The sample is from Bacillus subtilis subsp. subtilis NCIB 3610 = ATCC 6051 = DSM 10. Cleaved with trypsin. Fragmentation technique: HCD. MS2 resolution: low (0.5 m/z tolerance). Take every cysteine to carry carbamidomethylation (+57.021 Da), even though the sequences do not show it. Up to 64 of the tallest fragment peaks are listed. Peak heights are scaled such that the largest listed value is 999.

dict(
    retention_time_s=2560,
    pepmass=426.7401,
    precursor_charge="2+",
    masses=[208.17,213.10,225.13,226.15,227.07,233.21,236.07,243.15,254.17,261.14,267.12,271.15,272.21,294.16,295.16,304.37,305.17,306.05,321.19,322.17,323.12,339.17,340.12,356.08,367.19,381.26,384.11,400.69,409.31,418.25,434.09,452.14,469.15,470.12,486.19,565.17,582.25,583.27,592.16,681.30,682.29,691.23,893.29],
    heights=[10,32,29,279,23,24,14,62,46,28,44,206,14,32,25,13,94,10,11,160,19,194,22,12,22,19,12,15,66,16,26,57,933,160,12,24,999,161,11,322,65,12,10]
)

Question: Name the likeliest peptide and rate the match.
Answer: GNVLFFR
Confidence: 0.99

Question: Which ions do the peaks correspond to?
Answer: y2 (322.17), y3 (469.15), y4 (582.25), y5 (681.30), b3 (271.15), b4 (384.11), y2-NH3 (305.17), y3-NH3 (452.14), y4-NH3 (565.17), b3-NH3 (254.17), b4-NH3 (367.19), a3 (243.15), y3 iso1 (470.12), y4 iso1 (583.27), y5 iso1 (682.29)